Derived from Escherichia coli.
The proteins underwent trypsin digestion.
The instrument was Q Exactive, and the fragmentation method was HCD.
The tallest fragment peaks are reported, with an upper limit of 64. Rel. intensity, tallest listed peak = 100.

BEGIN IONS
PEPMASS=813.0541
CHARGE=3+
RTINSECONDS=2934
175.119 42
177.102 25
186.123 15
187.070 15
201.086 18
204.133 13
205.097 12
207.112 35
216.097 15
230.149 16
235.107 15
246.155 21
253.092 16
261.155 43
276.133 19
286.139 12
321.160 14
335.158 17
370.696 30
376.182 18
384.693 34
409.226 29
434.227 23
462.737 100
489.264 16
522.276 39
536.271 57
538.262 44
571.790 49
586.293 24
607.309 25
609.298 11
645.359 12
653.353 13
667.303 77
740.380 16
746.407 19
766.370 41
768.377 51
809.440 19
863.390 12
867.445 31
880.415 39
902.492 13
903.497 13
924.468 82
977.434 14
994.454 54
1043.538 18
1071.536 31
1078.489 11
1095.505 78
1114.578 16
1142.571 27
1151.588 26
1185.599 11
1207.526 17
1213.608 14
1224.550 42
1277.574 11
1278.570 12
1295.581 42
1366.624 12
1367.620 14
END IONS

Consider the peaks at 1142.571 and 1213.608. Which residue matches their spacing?
The interval measures 71.037 and matches alanine (A), residue mass 71.037.

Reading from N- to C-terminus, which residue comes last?
R, that is, arginine.

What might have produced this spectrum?
DHRPYVVGFAAETNNVEEYAR (firm, 99%)

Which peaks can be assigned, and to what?
ion	m/z
y1	175.119
y2	246.155
y4	538.262
y5	667.303
y6	766.370
y7	880.415
y8	994.454
y9	1095.505
y10	1224.550
y11	1295.581
y12	1366.624
b2	253.092
b5^2	335.158
b6	768.377
b6^2	384.693
b7	867.445
b7^2	434.227
b8	924.468
b8^2	462.737
b9	1071.536
b9^2	536.271
b10	1142.571
b10^2	571.790
b11	1213.608
b11^2	607.309
y7-NH3	863.390
y8-NH3	977.434
y10-NH3	1207.526
y11-H2O	1277.574
b6-NH3^2	376.182
a6	740.380
a9	1043.538
a10	1114.578
int GF-CO	177.102
int AE	201.086
int GF	205.097
int YA-CO	207.112
int TN	216.097
int YA	235.107
int GFA	276.133
y11-H2O+i	1278.570
y12+i	1367.620

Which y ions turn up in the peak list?
y1, y2, y4, y5, y6, y7, y8, y9, y10, y11 and y12.

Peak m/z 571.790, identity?
m/z 571.790 represents b10^2, namely the first 10 residues (DHRPYVVGFA), charge 2+.

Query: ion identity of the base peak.
You are looking at b8^2 at m/z 462.737, which corresponds to the first 8 residues (DHRPYVVG), charge 2+.

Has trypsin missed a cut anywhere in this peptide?
No, none.